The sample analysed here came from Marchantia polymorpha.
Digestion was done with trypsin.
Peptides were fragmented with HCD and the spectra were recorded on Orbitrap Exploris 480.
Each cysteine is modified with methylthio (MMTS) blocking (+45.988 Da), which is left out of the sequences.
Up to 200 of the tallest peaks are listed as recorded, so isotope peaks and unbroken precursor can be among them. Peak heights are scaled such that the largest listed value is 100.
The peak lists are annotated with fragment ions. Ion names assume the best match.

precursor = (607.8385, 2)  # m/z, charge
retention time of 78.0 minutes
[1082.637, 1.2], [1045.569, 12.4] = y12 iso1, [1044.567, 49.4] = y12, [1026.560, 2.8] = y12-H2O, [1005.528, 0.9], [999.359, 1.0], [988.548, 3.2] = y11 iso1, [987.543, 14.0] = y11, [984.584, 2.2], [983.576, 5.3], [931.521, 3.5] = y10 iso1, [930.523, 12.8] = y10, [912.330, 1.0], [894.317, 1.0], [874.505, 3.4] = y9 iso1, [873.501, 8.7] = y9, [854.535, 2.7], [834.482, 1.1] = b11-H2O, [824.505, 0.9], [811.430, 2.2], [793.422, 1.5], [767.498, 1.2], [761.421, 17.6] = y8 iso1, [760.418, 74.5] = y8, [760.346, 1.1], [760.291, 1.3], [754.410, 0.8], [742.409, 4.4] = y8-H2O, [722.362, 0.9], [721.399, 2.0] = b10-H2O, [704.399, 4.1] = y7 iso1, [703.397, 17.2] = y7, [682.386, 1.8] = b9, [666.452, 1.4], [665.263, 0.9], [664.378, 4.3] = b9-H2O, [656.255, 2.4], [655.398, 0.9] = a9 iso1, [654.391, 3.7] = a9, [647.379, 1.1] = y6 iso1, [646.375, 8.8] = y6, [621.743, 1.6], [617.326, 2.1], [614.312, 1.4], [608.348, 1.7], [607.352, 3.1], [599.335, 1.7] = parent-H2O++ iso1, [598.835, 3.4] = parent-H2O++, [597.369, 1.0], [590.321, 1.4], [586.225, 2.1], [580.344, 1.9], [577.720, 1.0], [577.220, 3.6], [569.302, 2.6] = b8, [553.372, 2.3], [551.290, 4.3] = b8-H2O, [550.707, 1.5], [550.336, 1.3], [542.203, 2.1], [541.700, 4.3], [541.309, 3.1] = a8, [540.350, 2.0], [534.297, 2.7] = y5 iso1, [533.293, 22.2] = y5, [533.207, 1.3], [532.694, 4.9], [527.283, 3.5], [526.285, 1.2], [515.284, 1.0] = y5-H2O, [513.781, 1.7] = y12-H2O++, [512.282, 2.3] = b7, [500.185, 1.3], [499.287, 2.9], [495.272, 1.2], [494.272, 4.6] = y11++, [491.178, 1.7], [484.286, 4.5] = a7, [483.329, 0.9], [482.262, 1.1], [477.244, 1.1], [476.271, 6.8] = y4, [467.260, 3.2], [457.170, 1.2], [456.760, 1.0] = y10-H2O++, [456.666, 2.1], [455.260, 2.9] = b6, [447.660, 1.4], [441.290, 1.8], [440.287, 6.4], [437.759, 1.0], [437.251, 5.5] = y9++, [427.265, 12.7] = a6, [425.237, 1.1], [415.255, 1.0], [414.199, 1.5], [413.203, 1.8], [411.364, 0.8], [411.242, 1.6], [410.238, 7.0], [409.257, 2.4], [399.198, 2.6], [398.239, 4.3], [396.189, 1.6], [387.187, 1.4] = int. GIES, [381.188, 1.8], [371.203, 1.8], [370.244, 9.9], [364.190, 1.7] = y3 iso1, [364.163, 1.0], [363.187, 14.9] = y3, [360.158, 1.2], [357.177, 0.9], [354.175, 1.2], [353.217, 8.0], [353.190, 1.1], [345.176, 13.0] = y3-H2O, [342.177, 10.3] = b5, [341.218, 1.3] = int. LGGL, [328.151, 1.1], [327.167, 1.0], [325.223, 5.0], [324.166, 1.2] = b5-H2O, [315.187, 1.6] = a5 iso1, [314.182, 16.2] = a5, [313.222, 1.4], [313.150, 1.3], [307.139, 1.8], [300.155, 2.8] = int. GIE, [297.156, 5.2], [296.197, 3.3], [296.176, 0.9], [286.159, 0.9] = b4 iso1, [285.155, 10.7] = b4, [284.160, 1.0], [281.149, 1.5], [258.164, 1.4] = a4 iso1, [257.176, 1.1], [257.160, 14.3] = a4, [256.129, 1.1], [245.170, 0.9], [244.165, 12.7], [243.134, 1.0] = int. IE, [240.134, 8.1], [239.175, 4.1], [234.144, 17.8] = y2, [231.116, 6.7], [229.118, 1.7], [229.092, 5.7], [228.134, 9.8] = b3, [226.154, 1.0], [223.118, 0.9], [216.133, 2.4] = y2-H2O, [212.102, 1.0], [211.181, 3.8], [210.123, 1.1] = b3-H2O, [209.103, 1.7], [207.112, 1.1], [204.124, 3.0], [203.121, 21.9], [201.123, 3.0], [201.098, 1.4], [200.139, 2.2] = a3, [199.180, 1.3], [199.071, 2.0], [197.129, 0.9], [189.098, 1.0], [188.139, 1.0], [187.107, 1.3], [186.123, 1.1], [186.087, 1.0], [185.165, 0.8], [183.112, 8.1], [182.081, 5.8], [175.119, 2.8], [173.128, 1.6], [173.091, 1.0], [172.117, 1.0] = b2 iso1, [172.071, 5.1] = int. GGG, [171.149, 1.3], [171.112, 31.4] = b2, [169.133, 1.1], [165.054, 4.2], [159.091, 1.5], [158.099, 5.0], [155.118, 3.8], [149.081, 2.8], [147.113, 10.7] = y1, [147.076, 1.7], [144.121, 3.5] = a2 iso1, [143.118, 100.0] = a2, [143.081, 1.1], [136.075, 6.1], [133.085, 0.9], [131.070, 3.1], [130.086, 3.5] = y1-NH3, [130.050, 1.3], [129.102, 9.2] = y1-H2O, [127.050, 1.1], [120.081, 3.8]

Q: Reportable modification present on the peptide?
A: No, none.

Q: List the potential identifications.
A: GLGGGLGGLGIESK, firm, 99%

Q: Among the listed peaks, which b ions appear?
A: b2, b3, b4, b5, b6, b7, b8 and b9.

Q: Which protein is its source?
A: Clu domain-containing protein (Mp_6g08800, A0AAF6BQ08), residues 1477 to 1490.

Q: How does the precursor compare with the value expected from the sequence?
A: Referenced to the computed m/z of 607.8406, the error is -3.5 ppm.